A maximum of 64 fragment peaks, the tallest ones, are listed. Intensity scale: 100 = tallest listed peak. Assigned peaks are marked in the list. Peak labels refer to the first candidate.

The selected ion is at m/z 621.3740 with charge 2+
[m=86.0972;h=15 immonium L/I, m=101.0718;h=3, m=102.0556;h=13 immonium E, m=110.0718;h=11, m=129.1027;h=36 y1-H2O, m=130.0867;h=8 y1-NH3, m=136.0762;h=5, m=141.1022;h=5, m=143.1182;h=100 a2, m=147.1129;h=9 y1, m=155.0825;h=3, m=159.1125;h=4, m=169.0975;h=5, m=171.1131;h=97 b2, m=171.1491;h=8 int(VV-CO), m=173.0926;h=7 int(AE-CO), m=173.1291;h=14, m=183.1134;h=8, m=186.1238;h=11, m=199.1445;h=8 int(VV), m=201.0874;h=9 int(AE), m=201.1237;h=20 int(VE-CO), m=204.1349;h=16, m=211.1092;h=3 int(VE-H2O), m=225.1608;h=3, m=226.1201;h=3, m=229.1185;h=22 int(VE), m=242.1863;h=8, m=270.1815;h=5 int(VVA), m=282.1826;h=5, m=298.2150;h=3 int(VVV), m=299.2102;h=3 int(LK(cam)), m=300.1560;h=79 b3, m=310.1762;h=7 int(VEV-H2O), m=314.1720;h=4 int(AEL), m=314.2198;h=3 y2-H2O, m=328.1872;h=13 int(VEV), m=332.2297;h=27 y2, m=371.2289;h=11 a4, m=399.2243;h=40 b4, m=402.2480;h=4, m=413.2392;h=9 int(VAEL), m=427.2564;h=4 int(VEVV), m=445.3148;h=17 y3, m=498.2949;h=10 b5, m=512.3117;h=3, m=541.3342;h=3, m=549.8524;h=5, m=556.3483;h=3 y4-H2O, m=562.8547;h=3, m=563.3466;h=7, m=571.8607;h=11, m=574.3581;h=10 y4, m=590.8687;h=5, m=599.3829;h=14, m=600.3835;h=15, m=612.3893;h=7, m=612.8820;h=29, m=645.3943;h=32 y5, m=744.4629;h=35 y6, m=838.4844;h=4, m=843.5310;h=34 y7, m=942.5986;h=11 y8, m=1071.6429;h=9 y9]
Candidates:
* AVEVVVAELK(cam)K | weak, 40%

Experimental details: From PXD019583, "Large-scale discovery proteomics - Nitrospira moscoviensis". The analysed material came from Nitrospira moscoviensis. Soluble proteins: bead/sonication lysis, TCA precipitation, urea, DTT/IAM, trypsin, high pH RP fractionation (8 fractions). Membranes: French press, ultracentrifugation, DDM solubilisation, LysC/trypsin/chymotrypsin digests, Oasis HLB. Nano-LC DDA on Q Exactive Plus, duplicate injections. Sample conditions: strain: M-1; genome: NZ_CP011801.1; material: cells; medium: NOB mineral salts medium with nitrite; setting: membrane bioreactor, steady state; extract: membrane protein fraction (DDM solubilised). Proteolytic enzyme: trypsin.